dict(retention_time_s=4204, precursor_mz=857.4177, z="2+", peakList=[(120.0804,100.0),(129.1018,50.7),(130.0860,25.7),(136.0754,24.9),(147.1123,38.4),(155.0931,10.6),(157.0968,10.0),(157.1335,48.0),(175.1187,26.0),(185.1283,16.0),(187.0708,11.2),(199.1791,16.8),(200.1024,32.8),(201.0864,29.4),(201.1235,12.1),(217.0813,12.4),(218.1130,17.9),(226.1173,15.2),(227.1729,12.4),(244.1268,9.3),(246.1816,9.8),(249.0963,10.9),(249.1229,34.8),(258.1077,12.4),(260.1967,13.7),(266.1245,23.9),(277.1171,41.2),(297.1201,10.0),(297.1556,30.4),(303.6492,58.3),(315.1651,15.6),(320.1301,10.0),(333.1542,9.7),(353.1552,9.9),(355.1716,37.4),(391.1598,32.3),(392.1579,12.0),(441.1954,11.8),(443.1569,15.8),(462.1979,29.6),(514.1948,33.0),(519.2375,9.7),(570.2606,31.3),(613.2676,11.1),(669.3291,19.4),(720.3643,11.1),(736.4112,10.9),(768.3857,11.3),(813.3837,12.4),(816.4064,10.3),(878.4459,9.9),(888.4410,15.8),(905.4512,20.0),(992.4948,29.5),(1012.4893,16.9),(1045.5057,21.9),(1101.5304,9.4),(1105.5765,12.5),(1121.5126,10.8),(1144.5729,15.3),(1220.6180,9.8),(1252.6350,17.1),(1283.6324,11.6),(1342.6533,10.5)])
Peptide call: FENAFLSHVVSQHQA, probability 99%
PTMs: none | Elemental formula: C77H112N22O23 | Mass error: -3.6 ppm | Explained intensity: 45% | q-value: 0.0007 | Taxon: Homo sapiens | Measured neutral mass: 1712.821 Da
Peak labels: y2 218.1130; y3 355.1716; y5 570.2606; y6 669.3291; y8 905.4512; y9 992.4948; y10 1105.5765; y11 1252.6350; b2 277.1171; b3 391.1598; b4 462.1979; b9 1045.5057; b10 1144.5729; y2-H2O 200.1024; y2-NH3 201.0864; a2 249.1229; internal VSQ-H2O 297.1556; internal VSQ 315.1651; internal NAF 333.1542; internal SQH 353.1552; immonium F 120.0804

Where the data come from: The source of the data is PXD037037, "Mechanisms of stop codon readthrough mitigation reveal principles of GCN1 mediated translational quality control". The study's record names Caenorhabditis elegans and Homo sapiens. Protease used: trypsin. Run on Q Exactive HF, fragmented with HCD.